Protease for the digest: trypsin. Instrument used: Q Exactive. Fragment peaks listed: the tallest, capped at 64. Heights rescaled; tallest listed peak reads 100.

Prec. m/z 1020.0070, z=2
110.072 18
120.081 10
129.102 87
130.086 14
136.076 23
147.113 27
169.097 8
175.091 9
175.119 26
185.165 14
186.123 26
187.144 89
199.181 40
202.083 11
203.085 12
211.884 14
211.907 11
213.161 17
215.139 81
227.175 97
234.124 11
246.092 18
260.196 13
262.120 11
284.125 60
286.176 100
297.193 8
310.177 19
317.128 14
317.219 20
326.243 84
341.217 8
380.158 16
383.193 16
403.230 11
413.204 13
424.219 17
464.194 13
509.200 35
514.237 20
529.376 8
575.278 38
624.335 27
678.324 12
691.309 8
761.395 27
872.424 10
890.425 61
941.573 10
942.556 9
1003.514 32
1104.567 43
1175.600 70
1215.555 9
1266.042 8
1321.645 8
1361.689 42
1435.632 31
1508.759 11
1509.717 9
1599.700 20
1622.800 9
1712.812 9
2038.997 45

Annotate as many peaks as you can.
b3 286.176, a2 187.144, y1-H2O 129.102, b2 215.139, y10 1175.600, y7 890.425, p 2038.997, y9 1104.567, y11 1361.689, y8 1003.514, y5 624.335, y6 761.395, y1 147.113, Imm-Y 136.076, b5-NH3 514.237, y2 310.177, Imm-H 110.072, int MN 246.092, y3 424.219, y1-NH3 130.086, int AMN 317.128, int AMNF 464.194, b6 678.324, int AM 203.085, y12 1508.759, int NF 262.120, int NF-CO 234.124, Imm-F 120.081, y7-H2O 872.424, int AM-CO 175.091, y13 1622.800, b15-NH3 1712.812

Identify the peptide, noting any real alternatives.
1. TLAMNFWATIEHSLNYK (high)

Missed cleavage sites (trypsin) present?
Missed cleavages: none.

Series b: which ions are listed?
b2, b3 and b6.